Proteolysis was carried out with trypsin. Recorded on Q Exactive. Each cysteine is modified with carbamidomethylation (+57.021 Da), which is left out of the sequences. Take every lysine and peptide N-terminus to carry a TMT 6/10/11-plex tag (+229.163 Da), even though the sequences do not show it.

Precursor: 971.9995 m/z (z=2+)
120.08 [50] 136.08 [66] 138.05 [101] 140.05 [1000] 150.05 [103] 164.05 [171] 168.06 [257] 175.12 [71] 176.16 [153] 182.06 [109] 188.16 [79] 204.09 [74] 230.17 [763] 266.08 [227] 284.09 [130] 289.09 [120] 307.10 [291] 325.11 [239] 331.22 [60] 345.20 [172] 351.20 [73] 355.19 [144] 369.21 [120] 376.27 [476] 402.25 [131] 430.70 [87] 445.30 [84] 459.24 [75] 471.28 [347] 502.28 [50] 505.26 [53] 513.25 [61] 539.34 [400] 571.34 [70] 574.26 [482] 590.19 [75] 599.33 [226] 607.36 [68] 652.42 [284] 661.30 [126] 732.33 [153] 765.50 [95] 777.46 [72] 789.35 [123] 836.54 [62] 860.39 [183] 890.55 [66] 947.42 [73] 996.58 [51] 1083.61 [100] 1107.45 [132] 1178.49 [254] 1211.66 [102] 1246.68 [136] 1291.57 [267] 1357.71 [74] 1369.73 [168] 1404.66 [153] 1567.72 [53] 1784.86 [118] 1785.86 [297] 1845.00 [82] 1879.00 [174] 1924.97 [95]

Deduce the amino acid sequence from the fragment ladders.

Since the precursor at m/z 971.9995 has charge 2+, its neutral mass is 1941.984 Da.

y ladder, starting at 19.018 for water plus a proton, read from the C-terminus:
y1 376.27: +357.25 = K(+229.16)
y2 539.34: +163.07 = Y
y3 652.42: +113.08 = L/I
y4 765.50: +113.08 = L/I
y5 836.54: +71.04 = A
y6 996.58: +160.04 = C(+57.02)
y7 1083.61: +87.03 = S
y ion 1211.66: +128.05 = a gap that fits Q, or A + G (order open)
y ion 1369.73: +158.07 = a gap that fits A + S, or G + T (order open)
Going from the last y ion to the whole peptide (MH+): 573.26 = residues left unassigned

b ladder from the N-terminus, baseline proton = 1.007:
b1 345.20: +344.19 = D with the terminal +229.16
b2 459.24: +114.04 = N
b3 574.26: +115.02 = D
b4 661.30: +87.04 = S
b5 732.33: +71.03 = A
b6 789.35: +57.02 = G
b7 860.39: +71.04 = A
b8 947.42: +87.03 = S
b9 1107.45: +160.03 = C(+57.02)
b10 1178.49: +71.04 = A
b11 1291.57: +113.08 = L/I
b12 1404.66: +113.09 = L/I
b13 1567.72: +163.06 = Y
Interval from the last b ion to the full peptide (MH+ less H2O): 357.26 = K(+229.16)

The matching sequence is DNDSAGASCAIIYK, which has a calculated mass of 1941.987 Da. Telling L from I takes more than these masses.

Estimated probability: 0.99
Assignments: 136.08: imm(Y); 230.17: whole tag; 345.20: b1; 376.27: y1; 459.24: b2; 539.34: y2; 574.26: b3; 652.42: y3; 661.30: b4; 732.33: b5; 765.50: y4; 789.35: b6; 836.54: y5; 860.39: b7; 947.42: b8; 996.58: y6; 1083.61: y7; 1107.45: b9; 1178.49: b10; 1211.66: y9; 1291.57: b11; 1369.73: y11; 1404.66: b12; 1567.72: b13